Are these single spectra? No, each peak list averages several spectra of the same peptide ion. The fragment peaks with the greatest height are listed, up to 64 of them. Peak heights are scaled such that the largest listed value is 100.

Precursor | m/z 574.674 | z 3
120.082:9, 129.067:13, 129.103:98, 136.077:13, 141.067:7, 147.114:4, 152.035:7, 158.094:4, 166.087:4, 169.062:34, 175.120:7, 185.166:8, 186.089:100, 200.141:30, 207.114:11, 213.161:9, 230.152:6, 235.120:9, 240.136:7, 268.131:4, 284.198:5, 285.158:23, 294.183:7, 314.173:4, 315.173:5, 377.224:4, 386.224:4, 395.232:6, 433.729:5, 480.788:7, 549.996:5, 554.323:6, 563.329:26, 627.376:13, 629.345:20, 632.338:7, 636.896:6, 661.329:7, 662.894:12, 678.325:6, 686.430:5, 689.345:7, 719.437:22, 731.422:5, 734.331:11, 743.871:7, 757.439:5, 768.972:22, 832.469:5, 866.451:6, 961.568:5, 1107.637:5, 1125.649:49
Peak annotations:
mz,ion
166.087,y1 +F
294.183,y2 +K
395.232,y3 +T
629.345,y5 +PH
315.173,y5^2+
757.439,y6 +K
1125.649,y10
563.329,y10^2+
627.376,y11^2+ +K
662.894,y12^2+ +A
719.437,y13^2+ +L
768.972,y14^2+ +V
186.089,b2 +GQ
285.158,b3 +V
377.224,y3-H2O
1107.637,y10-H2O
554.323,y10-H2O^2+
169.062,b2-NH3
268.131,b3-NH3
158.094,a2
185.166,internal VL-CO
200.141,internal AK
213.161,internal VL
230.152,internal TK
235.120,internal PH
284.198,internal VLA
120.082,immonium F
Likeliest peptide: GQVLAKPGTIKPHTKF
ID confidence: confident, 99%
Lower-ranked matches: -
Modifications: none; Cleavages seen: 10 of 15; Order not shown by the fragments: G1-Q2, P7-I10, P12-H13

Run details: Taxonomy: Escherichia coli. Ion dissociation was performed by HCD.